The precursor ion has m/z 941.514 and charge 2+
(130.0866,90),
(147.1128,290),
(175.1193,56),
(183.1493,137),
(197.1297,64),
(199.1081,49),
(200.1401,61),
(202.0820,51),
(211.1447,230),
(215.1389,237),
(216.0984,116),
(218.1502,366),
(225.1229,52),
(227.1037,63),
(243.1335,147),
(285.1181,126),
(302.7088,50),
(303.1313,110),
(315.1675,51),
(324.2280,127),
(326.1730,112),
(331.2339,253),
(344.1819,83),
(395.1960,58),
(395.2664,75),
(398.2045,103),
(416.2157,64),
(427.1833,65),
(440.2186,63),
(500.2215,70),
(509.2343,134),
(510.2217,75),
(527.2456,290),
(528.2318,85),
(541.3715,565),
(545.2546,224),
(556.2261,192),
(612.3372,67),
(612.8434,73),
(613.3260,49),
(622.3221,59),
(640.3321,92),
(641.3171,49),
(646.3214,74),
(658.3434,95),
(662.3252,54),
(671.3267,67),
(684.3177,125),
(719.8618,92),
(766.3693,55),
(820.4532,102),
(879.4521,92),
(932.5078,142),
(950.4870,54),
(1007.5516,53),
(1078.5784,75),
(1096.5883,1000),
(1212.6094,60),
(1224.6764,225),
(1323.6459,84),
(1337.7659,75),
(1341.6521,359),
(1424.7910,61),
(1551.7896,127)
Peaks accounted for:
  147.11 y1+ +K
  218.15 y2+ +A
  331.23 y3+ +L
  541.37 y5+ +PL
  1096.59 y10+
  1224.68 y11+ +K
  612.84 y11++
  1337.77 y12+ +L
  1424.79 y13+ +S
  820.45 y15++ +TN
  243.13 b2+ +EI
  344.18 b3+ +T
  545.25 b5+ +NS
  658.34 b6+ +L
  1212.61 b11+
  1341.65 b12+ +E
  671.33 b12++
  719.86 b13++ +P
  1551.79 b14+ +L
  130.09 y1-NH3+
  200.14 y2-H2O+
  1078.58 y10-H2O+
  225.12 b2-H2O+
  326.17 b3-H2O+
  440.22 b4-H2O+
  527.25 b5-H2O+
  528.23 b5-NH3+
  640.33 b6-H2O+
  641.32 b6-NH3+
  1323.65 b12-H2O+
  662.33 b12-H2O++
  215.14 a2+
  932.51 precursor-H2O++
  183.15 internal PL-CO
  199.11 internal PE-CO
  202.08 internal NS
  211.14 internal PL
  216.10 internal TN
  227.10 internal PE
  285.12 internal TNS-H2O
  303.13 internal TNS
  315.17 internal NSL
  324.23 internal PLL
  395.27 internal PLLA
  416.22 internal ITNS
  427.18 internal PEEA
  556.23 internal PEEAE
Top hit: EITNSLKPEEAEPLLAK (prob. 99%)
Modified residues: none | Backbone bonds with an ion: 12 of 16 | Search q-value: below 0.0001 | From protein: Nuclear anchorage protein 1 (anc-1, Q9N4M4) | Organism: Caenorhabditis elegans | Neutral mass: 1881.013 Da

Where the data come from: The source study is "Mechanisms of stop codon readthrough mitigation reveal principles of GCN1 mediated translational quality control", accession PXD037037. The study covers Caenorhabditis elegans and Homo sapiens. The protease here was trypsin. The spectra come from Q Exactive HF, and fragmentation was by HCD.